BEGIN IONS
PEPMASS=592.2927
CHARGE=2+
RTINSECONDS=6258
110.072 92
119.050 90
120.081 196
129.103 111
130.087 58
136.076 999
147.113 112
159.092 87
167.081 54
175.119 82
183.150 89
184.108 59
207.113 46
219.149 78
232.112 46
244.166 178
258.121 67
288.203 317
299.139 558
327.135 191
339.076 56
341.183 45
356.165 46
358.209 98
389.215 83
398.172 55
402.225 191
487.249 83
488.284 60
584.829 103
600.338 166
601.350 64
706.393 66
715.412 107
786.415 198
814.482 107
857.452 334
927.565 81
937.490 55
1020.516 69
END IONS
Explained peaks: immonium Y (136.076) | a2 (299.139) | y7 (857.452) | y6 (786.415) | b2 (327.135) | y2 (244.166) | y5 (600.338) | y1 (147.113) | y1-H2O (129.103) | y3 (358.209) | immonium W (159.092) | y4 (487.249) | y8 (1020.516) | y1-NH3 (130.087) | b3 (398.172) | y3-NH3 (341.183)
Candidate: YYAWLENPK [99%]
Mass error: -0.1 ppm; Matched intensity: 60%; Measured neutral mass: 1182.571 Da; Order taken from the database: none

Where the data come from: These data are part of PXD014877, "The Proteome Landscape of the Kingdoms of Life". Sample details: organism: Gallus gallus; fraction: high-pH fraction 7. The proteins were cleaved with trypsin. Acquisition: HCD on Q Exactive.